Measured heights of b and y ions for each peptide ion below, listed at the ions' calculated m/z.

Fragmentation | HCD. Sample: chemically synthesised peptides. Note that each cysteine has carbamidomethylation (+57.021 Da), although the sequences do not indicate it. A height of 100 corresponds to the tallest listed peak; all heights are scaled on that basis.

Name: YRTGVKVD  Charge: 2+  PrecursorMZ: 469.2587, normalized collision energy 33
[134.045, 3] <y1>|[233.113, 23] <y2>|[320.172, 6] <b2>|[353.206, 6] <b6^2>|[361.208, 6] <y3>|[402.740, 70] <b7^2>|
[421.219, 1] <b3>|[478.241, 10] <b4>|[577.309, 84] <b5>|[618.346, 1] <y6>|[705.404, 100] <b6>

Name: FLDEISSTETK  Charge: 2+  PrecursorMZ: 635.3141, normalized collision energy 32
[147.113, 17] <y1>|[248.160, 29] <y2>|[261.160, 35] <b2>|[376.187, 22] <b3>|[377.203, 12] <y3>|[478.251, 12] <y4>|
[505.229, 13] <b4>|[561.780, 1] <y10^2>|[565.283, 19] <y5>|[618.313, 3] <b5>|[652.315, 68] <y6>|[765.399, 31] <y7>|
[894.441, 23] <y8>|[1009.468, 100] <y9>|[1122.552, 16] <y10>

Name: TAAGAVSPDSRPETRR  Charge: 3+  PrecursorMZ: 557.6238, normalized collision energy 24
[173.092, 5] <b2>|[244.129, 2] <b3>|[372.188, 2] <b5>|[451.252, 2] <y7^2>|[557.292, 100] <y9^2>|[558.288, 33] <b7>|
[600.808, 9] <y10^2>|[650.342, 9] <y11^2>|[685.860, 3] <y12^2>|[714.371, 10] <y13^2>|[749.890, 14] <y14^2>

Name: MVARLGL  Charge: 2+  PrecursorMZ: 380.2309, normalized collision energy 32
[132.102, 3] <y1>|[189.123, 3] <y2>|[231.116, 4] <b2>|[302.207, 3] <y3>|[458.254, 1] <b4>|[458.309, 5] <y4>|
[529.346, 100] <y5>|[628.414, 66] <y6>

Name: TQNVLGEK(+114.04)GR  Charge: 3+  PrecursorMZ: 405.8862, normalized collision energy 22
[175.119, 1] <y1>|[230.114, 35] <b2>|[232.140, 20] <y2>|[237.643, 7] <y3^2>|[302.164, 12] <y4^2>|[330.675, 34] <y5^2>|
[344.156, 16] <b3>|[387.217, 47] <y6^2>|[436.751, 12] <y7^2>|[443.225, 62] <b4>|[474.278, 27] <y3>|[492.759, 2] <b8^2>|
[493.773, 35] <y8^2>|[521.270, 2] <b9^2>|[556.309, 6] <b5>|[557.802, 12] <y9^2>|[603.321, 17] <y4>|[613.330, 4] <b6>|
[660.342, 100] <y5>|[742.373, 1] <b7>|[773.426, 30] <y6>|[872.495, 2] <y7>

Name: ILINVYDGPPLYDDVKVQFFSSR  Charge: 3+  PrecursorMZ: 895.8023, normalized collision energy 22
[227.175, 22] <b2>|[340.259, 10] <b3>|[454.302, 10] <b4>|[549.309, 2] <y9^2>|[553.371, 28] <b5>|[716.434, 6] <b6>|
[831.461, 8] <b7>|[888.483, 6] <b8>|[899.462, 30] <y15^2>|[927.973, 44] <y16^2>|[985.486, 34] <y17^2>|[1067.018, 100] <y18^2>|
[1116.552, 16] <y19^2>|[1173.574, 32] <y20^2>|[1230.116, 12] <y21^2>

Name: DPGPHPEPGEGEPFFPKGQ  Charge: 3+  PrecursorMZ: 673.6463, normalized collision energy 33
[147.076, 33] <y1>|[204.098, 5] <y2>|[213.087, 5] <b2>|[270.108, 3] <b3>|[332.193, 13] <y3>|[365.661, 1] <b7^2>|
[410.721, 67] <y7^2>|[414.188, 2] <b8^2>|[429.246, 100] <y4>|[442.698, 2] <b9^2>|[504.220, 10] <b5>|[507.220, 6] <b10^2>|
[535.731, 7] <b11^2>|[576.314, 50] <y5>|[600.252, 2] <b12^2>|[648.778, 1] <b13^2>|[723.382, 17] <y6>|[730.315, 12] <b7>|
[820.435, 32] <y7>|[884.390, 4] <b9>|[1013.432, 5] <b10>|[1070.454, 10] <b11>|[1199.496, 9] <b12>

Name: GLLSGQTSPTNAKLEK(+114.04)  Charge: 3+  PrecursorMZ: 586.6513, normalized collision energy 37
[171.113, 82] <b2>|[261.156, 60] <y1>|[284.197, 28] <b3>|[371.229, 16] <b4>|[390.198, 15] <y2>|[503.282, 22] <y3>|
[507.783, 23] <y8^2>|[631.377, 28] <y4>|[657.357, 8] <b7>|[702.414, 38] <y5>|[816.457, 33] <y6>|[841.441, 14] <b9>|
[917.505, 31] <y7>|[1014.558, 100] <y8>|[1101.590, 26] <y9>|[1202.638, 14] <y10>